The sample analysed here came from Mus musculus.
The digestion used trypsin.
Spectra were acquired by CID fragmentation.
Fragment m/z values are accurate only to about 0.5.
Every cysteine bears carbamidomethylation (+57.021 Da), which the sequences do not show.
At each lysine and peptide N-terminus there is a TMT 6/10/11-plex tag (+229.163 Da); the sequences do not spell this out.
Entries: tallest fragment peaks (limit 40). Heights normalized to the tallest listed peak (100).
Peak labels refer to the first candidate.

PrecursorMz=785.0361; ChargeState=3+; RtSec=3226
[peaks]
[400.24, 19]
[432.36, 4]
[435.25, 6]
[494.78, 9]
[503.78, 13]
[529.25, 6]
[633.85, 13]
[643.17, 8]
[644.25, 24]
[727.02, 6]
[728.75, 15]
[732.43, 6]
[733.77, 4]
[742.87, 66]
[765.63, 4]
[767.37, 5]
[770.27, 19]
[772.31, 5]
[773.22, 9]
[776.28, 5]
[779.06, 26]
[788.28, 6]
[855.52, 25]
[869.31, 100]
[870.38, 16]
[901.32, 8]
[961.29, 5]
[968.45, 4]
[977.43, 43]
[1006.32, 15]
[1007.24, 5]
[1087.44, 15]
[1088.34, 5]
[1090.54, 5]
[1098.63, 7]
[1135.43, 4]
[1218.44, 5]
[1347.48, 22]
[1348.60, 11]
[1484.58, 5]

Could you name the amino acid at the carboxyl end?
Arginine, symbol R.

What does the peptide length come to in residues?
It has 20 residues.

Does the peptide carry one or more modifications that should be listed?
No, nothing to report.

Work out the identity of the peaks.
y4 = 400.24, y6 = 643.17, y7 = 772.31, y8 = 869.31, y8^2 = 435.25, y9 = 1006.32, y9^2 = 503.78, y10 = 1135.43, y11^2 = 633.85, y16^2 = 855.52, y18^2 = 961.29, b2 = 432.36, b4 = 644.25, b6 = 788.28, b7 = 901.32, b9 = 1087.44, b10 = 1218.44, b11 = 1347.48, b12 = 1484.58, b12^2 = 742.87, b16^2 = 977.43, b6-18 = 770.27, b12-18^2 = 733.77, b16-18^2 = 968.45, parent-18^3 = 779.06, y8 13C = 870.38, y9 13C = 1007.24, b9 13C = 1088.34, b11 13C = 1348.60

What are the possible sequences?
  TTPDGSIGEMEHPENEPAGR, probability 99%

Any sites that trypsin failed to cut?
There are none.

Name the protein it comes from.
Protocadherin 1 (Pcdh1, E0CXD4), residues 338 to 357.

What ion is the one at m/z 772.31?
m/z 772.31 is assigned as y7, that is, the last 7 residues (ENEPAGR), charge 1+.

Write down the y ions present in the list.
y4, y6, y7, y8, y9, y10, y11, y16 and y18.